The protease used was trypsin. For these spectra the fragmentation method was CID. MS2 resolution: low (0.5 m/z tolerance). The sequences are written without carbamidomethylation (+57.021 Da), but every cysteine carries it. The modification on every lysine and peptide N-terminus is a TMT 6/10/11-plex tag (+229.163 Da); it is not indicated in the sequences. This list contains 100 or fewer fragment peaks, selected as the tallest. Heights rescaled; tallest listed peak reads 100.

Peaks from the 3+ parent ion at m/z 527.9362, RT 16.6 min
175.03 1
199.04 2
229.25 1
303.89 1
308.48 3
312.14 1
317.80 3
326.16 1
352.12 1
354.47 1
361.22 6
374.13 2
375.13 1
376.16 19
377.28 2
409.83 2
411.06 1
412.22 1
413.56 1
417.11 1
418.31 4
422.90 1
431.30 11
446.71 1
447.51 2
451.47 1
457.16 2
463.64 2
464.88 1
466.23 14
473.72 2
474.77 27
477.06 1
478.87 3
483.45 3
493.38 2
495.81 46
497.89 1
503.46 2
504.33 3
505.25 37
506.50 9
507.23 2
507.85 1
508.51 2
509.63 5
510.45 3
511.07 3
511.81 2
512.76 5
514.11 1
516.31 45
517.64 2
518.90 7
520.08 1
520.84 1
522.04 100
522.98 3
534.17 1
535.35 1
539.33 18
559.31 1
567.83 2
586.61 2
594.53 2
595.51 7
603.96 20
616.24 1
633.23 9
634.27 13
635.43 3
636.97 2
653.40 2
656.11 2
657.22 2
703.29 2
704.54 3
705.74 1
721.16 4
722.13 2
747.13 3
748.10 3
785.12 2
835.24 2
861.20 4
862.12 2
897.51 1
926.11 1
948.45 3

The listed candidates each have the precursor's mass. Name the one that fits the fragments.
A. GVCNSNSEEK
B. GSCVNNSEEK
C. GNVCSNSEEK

B

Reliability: confident
Fragment matches:
m/z 361.22: y4^2
m/z 376.16: y1
m/z 377.28: y1 iso1
m/z 418.31: y5^2
m/z 431.30: b6^2
m/z 474.77: b7^2
m/z 505.25: y2
m/z 522.04: prec-H2O^3
m/z 539.33: b8^2
m/z 603.96: b9^2
m/z 633.23: b4
m/z 634.27: y3
m/z 635.43: y3 iso1
m/z 721.16: y4
m/z 722.13: y4 iso1
m/z 747.13: b5
m/z 861.20: b6
m/z 862.12: b6 iso1
m/z 948.45: b7